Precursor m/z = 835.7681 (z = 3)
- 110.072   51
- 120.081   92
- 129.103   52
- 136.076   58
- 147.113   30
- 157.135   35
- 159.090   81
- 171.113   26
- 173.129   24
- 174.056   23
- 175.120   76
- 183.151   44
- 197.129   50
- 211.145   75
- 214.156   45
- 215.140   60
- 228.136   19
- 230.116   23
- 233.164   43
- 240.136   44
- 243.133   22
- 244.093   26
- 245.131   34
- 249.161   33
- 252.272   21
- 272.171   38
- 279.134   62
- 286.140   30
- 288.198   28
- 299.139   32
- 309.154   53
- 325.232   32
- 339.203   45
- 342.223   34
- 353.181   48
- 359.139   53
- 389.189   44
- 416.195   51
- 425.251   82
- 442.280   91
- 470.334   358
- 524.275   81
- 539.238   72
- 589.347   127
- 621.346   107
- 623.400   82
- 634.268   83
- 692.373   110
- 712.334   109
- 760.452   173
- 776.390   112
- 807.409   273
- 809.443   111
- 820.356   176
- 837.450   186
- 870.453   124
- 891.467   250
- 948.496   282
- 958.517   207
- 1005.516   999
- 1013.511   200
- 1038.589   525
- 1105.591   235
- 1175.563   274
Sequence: ELQPFAC(+57.02)SEILLVGGSSQFPGLR (0.90)
Mods: carbamidomethylation on C7 | Calculated monoisotopic mass: 2504.2733 Da | Error: +3.6 ppm | Intensity explained: 35% | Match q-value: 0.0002 | Observed mass: 2504.282 Da | Stretches of unproven order: E1-L2, Q3-I10, L11-V13, S16-Q18, P20-G21
Fragment assignments:
F immonium	120.081
y1	175.120
a2	215.140
b2	243.133
y2	288.198
int LQP	339.203
b3-H2O	353.181
y4-NH3	425.251
y4	442.280
y5	589.347
y8	891.467
y9	948.496
y10	1005.516
b10	1175.563

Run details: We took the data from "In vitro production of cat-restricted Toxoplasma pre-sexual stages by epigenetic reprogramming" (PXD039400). The study's record names Homo sapiens and Toxoplasma gondii RH. Sample details: strain: RH AP2XII-1 mAID / AP2XI-2 mAID; material: infected human foreskin fibroblast cells; genotype: AP2XII-1 and AP2XI-2 conditional double knockdown (auxin-inducible degron); treatment: indole-3-acetic acid (AP2 depletion); time: 48 h; medium: DMEM with 10% fetal bovine serum. Proteolytic enzyme: trypsin. The data come from Q Exactive HF.